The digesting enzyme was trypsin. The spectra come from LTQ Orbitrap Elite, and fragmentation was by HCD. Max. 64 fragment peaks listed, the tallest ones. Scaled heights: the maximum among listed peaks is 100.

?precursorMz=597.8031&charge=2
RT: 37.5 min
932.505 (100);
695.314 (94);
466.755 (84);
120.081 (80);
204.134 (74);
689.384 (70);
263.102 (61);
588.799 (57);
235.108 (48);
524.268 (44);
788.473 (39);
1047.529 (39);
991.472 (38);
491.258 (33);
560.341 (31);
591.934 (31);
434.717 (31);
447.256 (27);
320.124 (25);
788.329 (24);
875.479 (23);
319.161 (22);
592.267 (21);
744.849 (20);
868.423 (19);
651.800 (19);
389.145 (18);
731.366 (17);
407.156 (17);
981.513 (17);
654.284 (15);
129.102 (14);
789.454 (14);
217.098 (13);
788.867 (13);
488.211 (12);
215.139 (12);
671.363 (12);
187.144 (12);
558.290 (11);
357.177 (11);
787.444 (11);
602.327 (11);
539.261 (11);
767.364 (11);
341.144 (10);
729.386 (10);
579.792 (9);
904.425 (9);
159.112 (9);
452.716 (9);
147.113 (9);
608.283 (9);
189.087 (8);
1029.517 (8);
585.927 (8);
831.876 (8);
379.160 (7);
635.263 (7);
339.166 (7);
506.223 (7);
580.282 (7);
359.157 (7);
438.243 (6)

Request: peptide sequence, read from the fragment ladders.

The uncharged mass of the precursor at m/z 597.8031 (2+) is 1193.592 Da.

y series, C-terminal end first, starting from the mass of water plus a proton (19.018):
y1 147.113: +128.095 = K
y2 204.134: +57.021 = G
y3 319.161: +115.027 = D
y4 447.256: +128.095 = K
y5 560.341: +113.085 = L/I
y6 689.384: +129.043 = E
y 875.479: +186.095 = a mass that would fit W, or S + V
y 932.505: +57.026 = G
y 1047.529: +115.024 = D
End of the y ladder to MH+: 147.07 = F

Series: b; read from: N-terminus; start: a proton (1.007):
b2 263.102: +262.095 = a mass that would fit D + F, or M + M
b3 320.124: +57.022 = G
b4 407.156: +87.032 = S
b5 506.223: +99.067 = V
b6 635.263: +129.040 = E
b 991.472: +356.209 = unidentified residues
How far from the last b ion to MH+ minus water? 185.12 = a mass that would fit G + K

Spectrum assigned to FDGSVEIKDGK (calc. 1193.593 Da). Caveat: nothing in these steps tells L from I.

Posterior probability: 99%
Assignments:
120.081 → imm. F
129.102 → y1-H2O
147.113 → y1
204.134 → y2
235.108 → a2
263.102 → b2
319.161 → y3
320.124 → b3
359.157 → int DGSV
379.160 → a4
389.145 → b4-H2O
407.156 → b4
438.243 → y8++
447.256 → y4
466.755 → y9++
488.211 → b5-H2O
506.223 → b5
524.268 → y10++
560.341 → y5
588.799 → p-H2O++
635.263 → b6
689.384 → y6
875.479 → y8
932.505 → y9
991.472 → b9
1029.517 → y10-H2O
1047.529 → y10
Looks chimeric with: TILHEGQLER, 2+, precursor 598.32. Ions: b2 215.139, y5 602.327, y6 731.366, y7 868.423, y8 981.513